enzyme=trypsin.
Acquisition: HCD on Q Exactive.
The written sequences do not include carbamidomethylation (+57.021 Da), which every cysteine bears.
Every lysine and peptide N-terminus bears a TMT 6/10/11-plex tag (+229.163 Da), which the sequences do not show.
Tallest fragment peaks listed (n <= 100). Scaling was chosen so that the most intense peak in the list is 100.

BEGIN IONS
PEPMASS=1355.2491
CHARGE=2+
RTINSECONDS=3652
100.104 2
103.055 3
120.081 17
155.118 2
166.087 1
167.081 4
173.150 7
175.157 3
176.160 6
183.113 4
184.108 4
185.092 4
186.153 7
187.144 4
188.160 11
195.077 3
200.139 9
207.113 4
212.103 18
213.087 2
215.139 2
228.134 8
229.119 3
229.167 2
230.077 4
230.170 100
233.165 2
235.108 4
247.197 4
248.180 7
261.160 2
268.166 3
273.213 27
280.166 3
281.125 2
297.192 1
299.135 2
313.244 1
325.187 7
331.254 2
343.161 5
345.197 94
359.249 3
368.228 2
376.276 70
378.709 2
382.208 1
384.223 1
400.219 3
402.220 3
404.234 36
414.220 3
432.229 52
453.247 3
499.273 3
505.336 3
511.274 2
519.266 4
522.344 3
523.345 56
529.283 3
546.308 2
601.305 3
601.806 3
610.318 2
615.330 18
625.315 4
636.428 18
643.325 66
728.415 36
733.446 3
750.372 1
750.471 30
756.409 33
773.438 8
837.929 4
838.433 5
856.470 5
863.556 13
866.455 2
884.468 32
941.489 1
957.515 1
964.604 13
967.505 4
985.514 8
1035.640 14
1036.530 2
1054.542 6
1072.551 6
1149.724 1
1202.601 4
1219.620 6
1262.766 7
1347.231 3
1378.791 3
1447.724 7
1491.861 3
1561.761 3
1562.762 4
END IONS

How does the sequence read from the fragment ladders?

For the precursor at m/z 1355.2491 in charge state 2+, the neutral mass is 2708.484 Da.

y ladder, read from the C-terminal end, beginning with water plus a proton (19.018):
y1 376.276: +357.258 = K(+229.16)
y2 523.345: +147.069 = F
y3 636.428: +113.083 = L/I
y4 750.471: +114.043 = N
y5 863.556: +113.085 = L/I
y6 964.604: +101.048 = T
y7 1035.640: +71.036 = A
y9 1262.766: +227.126 = possibly A + R, or L/I + N, or Q + V (order not shown)
Gap between the last y ion and the whole peptide (MH+): 1446.72 = a gap of unknown composition

b ions, from the N-terminus, starting at a proton (1.007):
b1 345.197: +344.190 = D with the terminal +229.16
b2 432.229: +87.032 = S
b3 529.283: +97.054 = P
b4 643.325: +114.042 = N
b5 756.409: +113.084 = L/I
b6 884.468: +128.059 = Q
b7 985.514: +101.046 = T
b8 1072.551: +87.037 = S
b9 1219.620: +147.069 = F
b11 1447.724: +228.104 = possibly D + L/I, or E + V, or M + P, or N + N (order not shown)
b12 1561.761: +114.037 = N

b 1561.761 plus y 1035.640 differs from the neutral mass plus two protons by 113.10 = L/I

From these steps alone: DSPNLQTSF[gap 228.104]NLATLNLFK. Each L may be isoleucine.

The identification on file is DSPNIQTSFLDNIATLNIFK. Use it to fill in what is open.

LD accounts for the 228.104 gap (calc. 228.111).
Peptide mass: 2708.479 Da (calculated).

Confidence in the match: confident
Ion assignments: Imm-F 120.081, int SP-H2O 167.081, int PN-CO 184.108, int SP 185.092, int TL-CO 187.144, int NI-CO 200.139, int SF-CO 207.113, int PN 212.103, int TL 215.139, int NI 228.134, int LD 229.119, int DN 230.077, cleaved tag 230.170, int FL-CO 233.165, int SF 235.108, int FL 261.160, int SPN-H2O 281.125, int SPN 299.135, int PNI 325.187, int LDN 343.161, b1 345.197, y1-NH3 359.249, y1 376.276, int NIAT 400.219, a2 404.234, b2-H2O 414.220, b2 432.229, int PNIQ 453.247, y2-H2O 505.336, b3-H2O 511.274, y2 523.345, b3 529.283, a4 615.330, b4-H2O 625.315, y3 636.428, b4 643.325, a5 728.415, y4-NH3 733.446, y4 750.471, b5 756.409, a6 856.470, y5 863.556, b6-H2O 866.455, b6 884.468, a7 957.515, y6 964.604, b7-H2O 967.505, b7 985.514, y7 1035.640, b8-H2O 1054.542, b8 1072.551, b9 1219.620, y9 1262.766, b11 1447.724, b12 1561.761, b12 isotope 1562.762